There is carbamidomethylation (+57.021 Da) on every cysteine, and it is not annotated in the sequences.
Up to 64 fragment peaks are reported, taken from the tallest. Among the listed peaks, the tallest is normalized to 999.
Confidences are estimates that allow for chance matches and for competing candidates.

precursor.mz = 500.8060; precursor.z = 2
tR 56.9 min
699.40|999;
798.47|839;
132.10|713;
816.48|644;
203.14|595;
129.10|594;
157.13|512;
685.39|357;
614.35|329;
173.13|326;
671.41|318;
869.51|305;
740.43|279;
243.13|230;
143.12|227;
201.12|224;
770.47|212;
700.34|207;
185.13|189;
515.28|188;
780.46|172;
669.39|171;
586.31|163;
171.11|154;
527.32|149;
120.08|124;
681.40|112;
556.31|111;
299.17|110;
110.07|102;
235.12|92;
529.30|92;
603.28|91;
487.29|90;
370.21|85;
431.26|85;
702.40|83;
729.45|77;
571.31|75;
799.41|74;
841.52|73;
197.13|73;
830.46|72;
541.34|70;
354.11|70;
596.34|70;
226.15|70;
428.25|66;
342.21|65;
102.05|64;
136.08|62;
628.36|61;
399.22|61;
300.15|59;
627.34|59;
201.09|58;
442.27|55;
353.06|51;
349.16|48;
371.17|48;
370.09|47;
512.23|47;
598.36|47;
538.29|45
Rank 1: ALSKEGIVAL
Certainty: 98%
Chemical formula: C45H81N11O14 | Theoretical neutral mass: 999.5964 Da | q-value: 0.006 | Measured neutral mass: 999.597 Da | Order not fixed by the main ion series: A1-L2, K4-E5
Fragment assignments:
699.40|999 b7;
798.47|839 b8;
132.10|713 y1;
816.48|644 y8;
203.14|595 y2;
129.10|594 unassigned;
157.13|512 a2;
685.39|357 unassigned;
614.35|329 unassigned;
173.13|326 int. LS-CO;
671.41|318 a7;
869.51|305 b9;
740.43|279 unassigned;
243.13|230 unassigned;
143.12|227 int. GI-CO;
201.12|224 int. LS;
770.47|212 a8;
700.34|207 unassigned;
185.13|189 b2;
515.28|188 unassigned;
780.46|172 b8-H2O;
669.39|171 unassigned;
586.31|163 b6;
171.11|154 int. GI;
527.32|149 unassigned;
120.08|124 unassigned;
681.40|112 b7-H2O;
556.31|111 unassigned;
299.17|110 unassigned;
110.07|102 unassigned;
235.12|92 unassigned;
529.30|92 b5;
603.28|91 unassigned;
487.29|90 unassigned;
370.21|85 unassigned;
431.26|85 unassigned;
702.40|83 unassigned;
729.45|77 y7;
571.31|75 unassigned;
799.41|74 unassigned;
841.52|73 a9;
197.13|73 unassigned;
830.46|72 unassigned;
541.34|70 unassigned;
354.11|70 unassigned;
596.34|70 unassigned;
226.15|70 unassigned;
428.25|66 int. KEGI;
342.21|65 unassigned;
102.05|64 imm E;
136.08|62 unassigned;
628.36|61 unassigned;
399.22|61 int. EGIV;
300.15|59 int. EGI;
627.34|59 unassigned;
201.09|58 unassigned;
442.27|55 unassigned;
353.06|51 unassigned;
349.16|48 unassigned;
371.17|48 unassigned;
370.09|47 unassigned;
512.23|47 unassigned;
598.36|47 unassigned;
538.29|45 unassigned

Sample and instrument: PMA-differentiated THP-1 cells infected with BCG-GFP; lysis, immunoprecipitation with W6/32 (HLA class I), acid elution, RP-HPLC cleanup into two pooled fractions (odd/even); nanoLC-MS/MS on Orbitrap Fusion Lumos, HCD, searched with no enzyme specificity. Sample details: organism: Homo sapiens infected with Mycobacterium bovis BCG; strain: THP-1; material: macrophage-like cells (PMA-differentiated); treatment: infection with BCG-GFP; extract: HLA class I-bound peptides (W6/32 immunoprecipitation); fraction: pooled even HPLC fractions. Keep in mind that nobody digested this sample with a protease before measuring it. Measured on Orbitrap Fusion Lumos.